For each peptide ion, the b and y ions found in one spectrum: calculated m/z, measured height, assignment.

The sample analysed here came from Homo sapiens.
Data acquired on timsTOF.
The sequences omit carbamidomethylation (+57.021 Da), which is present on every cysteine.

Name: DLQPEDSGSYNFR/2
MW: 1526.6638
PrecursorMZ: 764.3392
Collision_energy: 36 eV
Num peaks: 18
229.118 220 b2
357.177 741 b3
436.230 446 y3
454.230 247 b4
583.272 193 b5
599.294 537 y4
686.326 462 y5
698.299 311 b6
743.347 317 y6
785.331 746 b7
830.379 462 y7
929.385 338 b9
945.406 473 y8
1074.449 451 y9
1092.448 285 b10
1171.501 999 y10
1299.560 430 y11
1353.559 204 b12

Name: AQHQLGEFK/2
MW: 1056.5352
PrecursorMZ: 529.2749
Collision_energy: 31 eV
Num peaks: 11
294.181 617 y2
337.162 764 b3
465.220 504 b4
480.245 903 y4
578.305 304 b5
593.329 730 y5
635.326 617 b6
721.388 617 y6
764.369 999 b7
858.447 973 y7
911.437 304 b8

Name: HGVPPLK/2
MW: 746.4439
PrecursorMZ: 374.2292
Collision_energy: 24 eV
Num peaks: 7
294.156 573 b3
357.250 662 y3
391.209 503 b4
454.302 509 y4
488.262 999 b5
601.346 388 b6
610.392 337 y6

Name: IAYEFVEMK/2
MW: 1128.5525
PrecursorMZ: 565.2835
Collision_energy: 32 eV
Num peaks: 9
278.153 437 y2
407.196 152 y3
477.234 490 b4
506.264 170 y4
653.333 937 y5
723.371 410 b6
782.375 963 y6
945.439 999 y7
1016.476 682 y8

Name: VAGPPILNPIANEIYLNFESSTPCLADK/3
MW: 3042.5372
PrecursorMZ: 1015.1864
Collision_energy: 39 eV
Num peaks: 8
703.344 885 y6
804.392 828 y7
972.588 999 b10
978.456 500 y9
1107.499 471 y10
1286.710 428 b13
1368.610 485 y12
1399.794 671 b14

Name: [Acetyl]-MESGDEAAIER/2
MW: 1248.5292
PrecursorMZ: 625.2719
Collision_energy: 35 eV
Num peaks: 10
304.162 915 y2
417.246 366 y3
488.283 528 y4
559.320 957 y5
562.181 443 b5
688.362 457 y6
803.389 900 y7
860.411 971 y8
947.443 999 y9
1076.485 380 y10

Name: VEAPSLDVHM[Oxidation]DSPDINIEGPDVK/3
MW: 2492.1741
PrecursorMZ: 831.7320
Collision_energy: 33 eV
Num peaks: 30
229.118 393 b2
246.181 425 y2
300.155 832 b3
397.208 247 b4
492.772 223 y9(2+)
515.282 355 y5
598.812 386 y11(2+)
642.328 306 y12(2+)
644.325 313 y6
649.290 244 b12(2+)
712.351 251 b7
755.330 460 b14(2+)
757.409 317 y7
811.420 185 b8
811.872 383 b15(2+)
841.888 275 y15(2+)
868.893 480 b16(2+)
871.452 191 y8
891.422 143 y16(2+)
925.435 400 b17(2+)
984.536 139 y9
989.957 372 b18(2+)
1005.478 223 y18(2+)
1048.994 289 y19(2+)
1097.520 609 y20(2+)
1124.507 254 b21(2+)
1133.039 999 y21(2+)
1196.616 115 y11
1197.560 171 y22(2+)
1297.573 136 b12

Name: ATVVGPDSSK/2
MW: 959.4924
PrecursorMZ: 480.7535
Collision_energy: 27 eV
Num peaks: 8
234.145 321 y2
272.160 500 b3
321.177 647 y3
640.330 999 b7
689.346 515 y7
727.362 515 b8
788.415 205 y8
814.394 358 b9

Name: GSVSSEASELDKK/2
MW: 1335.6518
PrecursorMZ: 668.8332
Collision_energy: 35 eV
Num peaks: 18
244.129 574 b3
275.208 332 y2
331.161 404 b4
390.235 372 y3
418.193 340 b5
503.319 579 y4
618.273 372 b7
632.361 344 y5
705.305 202 b8
719.393 307 y6
790.430 348 y7
919.473 198 y8
947.432 214 b10
1006.505 999 y9
1062.459 174 b11
1093.537 142 y10
1190.554 271 b12
1192.606 259 y11

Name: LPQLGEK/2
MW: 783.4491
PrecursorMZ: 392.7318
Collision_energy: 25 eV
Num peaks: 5
276.155 294 y2
339.203 316 b3
446.261 307 y4
574.320 556 y5
671.372 999 y6